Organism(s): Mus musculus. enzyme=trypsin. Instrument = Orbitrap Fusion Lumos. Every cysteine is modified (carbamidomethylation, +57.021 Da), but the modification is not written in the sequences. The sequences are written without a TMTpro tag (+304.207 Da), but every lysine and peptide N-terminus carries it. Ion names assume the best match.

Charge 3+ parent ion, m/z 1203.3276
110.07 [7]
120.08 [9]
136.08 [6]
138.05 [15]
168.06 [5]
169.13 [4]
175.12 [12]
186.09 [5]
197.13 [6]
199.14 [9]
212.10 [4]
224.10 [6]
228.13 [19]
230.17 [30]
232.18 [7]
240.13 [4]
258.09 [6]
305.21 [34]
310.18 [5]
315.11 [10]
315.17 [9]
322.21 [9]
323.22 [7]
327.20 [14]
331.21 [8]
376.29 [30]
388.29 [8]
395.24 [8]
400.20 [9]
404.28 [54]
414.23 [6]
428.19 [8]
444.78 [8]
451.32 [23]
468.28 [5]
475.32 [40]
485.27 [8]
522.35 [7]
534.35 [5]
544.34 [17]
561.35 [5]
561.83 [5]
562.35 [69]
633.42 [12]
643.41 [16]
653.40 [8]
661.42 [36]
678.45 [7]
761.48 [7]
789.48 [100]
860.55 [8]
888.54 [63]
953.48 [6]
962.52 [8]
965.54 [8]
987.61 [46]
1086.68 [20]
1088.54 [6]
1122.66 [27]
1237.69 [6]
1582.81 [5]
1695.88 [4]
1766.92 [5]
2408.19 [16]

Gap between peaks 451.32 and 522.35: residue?
Observed difference: 71.03. Matching residue: alanine (A). Residue mass: 71.04.

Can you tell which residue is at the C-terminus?
Lysine, i.e. K.

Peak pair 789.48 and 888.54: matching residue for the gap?
They sit 99.06 apart, and that matches valine (V) (residue mass 99.07).

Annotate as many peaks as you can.
y1+ +K 451.32, y2+ +A 522.35, y3+ +M 653.40, y3++ 327.20, y7+ 1122.66, y7++ 561.83, y8+ +D 1237.69, y11+ +SEE 1582.81, y12+ +L 1695.88, y13+ +A 1766.92, b1+ +V 404.28, b2+ +A 475.32, b3+ +S 562.35, b4+ +V 661.42, b5+ +Q 789.48, b6+ +V 888.54, b7+ +V 987.61, b8+ +V 1086.68, b3-H2O+ 544.34, b4-H2O+ 643.41, a1+ 376.29, a3+ 534.35, a4+ 633.42, a5+ 761.48, a6+ 860.55, int(NA) 186.09, int(VV) 199.14, int(VQ) 228.13, int(PC) 258.09, int(PCG) 315.11, int(SVQ) 315.17, int(SVQV) 414.23, int(IPCG) 428.19, tag ion 305.21

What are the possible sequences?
{"VASVQVVVIPCGITNALSEEDREALMAK": "very high"}

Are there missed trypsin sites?
1 missed: after R22.

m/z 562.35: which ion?
m/z 562.35 is labelled b3+, which refers to the first 3 residues (VAS), charge 1+.

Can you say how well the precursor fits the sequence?
Computed m/z 1203.3276, giving 0.0 ppm error.